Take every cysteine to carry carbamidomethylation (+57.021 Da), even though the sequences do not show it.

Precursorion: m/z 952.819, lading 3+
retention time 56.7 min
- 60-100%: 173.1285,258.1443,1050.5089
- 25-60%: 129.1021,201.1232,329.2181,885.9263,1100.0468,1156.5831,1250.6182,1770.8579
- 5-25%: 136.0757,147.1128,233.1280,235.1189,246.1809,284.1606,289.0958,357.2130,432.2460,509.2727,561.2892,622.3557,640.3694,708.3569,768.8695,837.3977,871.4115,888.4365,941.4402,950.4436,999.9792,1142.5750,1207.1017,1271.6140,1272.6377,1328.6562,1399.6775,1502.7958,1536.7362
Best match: SLGVSTLVTVEPHHQESLDYFGGEVR - 90%
Modified residues: none; Molecular formula: C126H194N34O42; Calculated monoisotopic mass: 2855.4090 Da; Explained intensity: 74%; Bonds covered: 15 of 25; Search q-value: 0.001; Observed mass: 2855.435 Da
Peak labels:
imm. Y 136.0757
a2 173.1285
b2 201.1232
b3 258.1443
b4 357.2130
b7-18 640.3694
y13^2 768.8695
y14^2 837.3977
y15^2 885.9263
y16-18^2 941.4402
y16^2 950.4436
y17^2 999.9792
y18^2 1050.5089
y19^2 1100.0468
y10 1142.5750
y20^2 1156.5831
y21^2 1207.1017
y22^2 1250.6182
y11 1271.6140
y24^2 1328.6562
y12 1399.6775
y13 1536.7362
y15 1770.8579

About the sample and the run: Conditions of this sample: organism: Metallosphaera javensis; material: whole cells; treatment: none (host monoculture). Digestion was done with trypsin. Setup: Orbitrap Exploris 480, HCD.